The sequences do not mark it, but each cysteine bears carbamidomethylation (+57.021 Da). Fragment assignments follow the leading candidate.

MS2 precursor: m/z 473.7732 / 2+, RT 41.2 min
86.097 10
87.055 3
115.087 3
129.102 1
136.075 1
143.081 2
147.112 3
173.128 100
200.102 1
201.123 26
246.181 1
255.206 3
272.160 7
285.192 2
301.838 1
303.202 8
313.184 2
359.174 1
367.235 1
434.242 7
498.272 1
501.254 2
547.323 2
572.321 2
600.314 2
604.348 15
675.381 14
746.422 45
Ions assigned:
  147.112 y1
  246.181 y2
  303.202 y3
  434.242 y4
  547.323 y5
  604.348 y6
  675.381 y7
  746.422 y8
  201.123 b2
  272.160 b3
  129.102 y1-H2O
  285.192 y3-H2O
  173.128 a2
  115.087 internal AA-CO
  143.081 internal AA
  200.102 internal AAG
  313.184 internal IAAG
  359.174 internal GLMG
  86.097 Imm-L/I
Proposed sequence: SIAAGLMGVK
Chance of being right: 99%
Formula: C41H75N11O12S
Theoretical neutral mass: 945.5317 Da
Taxon: Sordaria macrospora
Observed mass: 945.532 Da
Order not shown by the fragments: S1-I2

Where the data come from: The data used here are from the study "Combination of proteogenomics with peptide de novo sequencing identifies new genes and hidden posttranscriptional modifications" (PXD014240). The sample is from Sordaria macrospora. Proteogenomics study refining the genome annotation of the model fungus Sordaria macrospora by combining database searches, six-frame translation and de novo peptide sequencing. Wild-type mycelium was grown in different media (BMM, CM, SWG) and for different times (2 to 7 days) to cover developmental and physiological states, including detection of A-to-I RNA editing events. The sample: strain: R19027 (wild type); genotype: wild type; genome: PRJNA391581; material: mycelium; time: 7 days; medium: BMM liquid medium; method: trypsin digestion, pH 8. The proteins were cleaved with trypsin.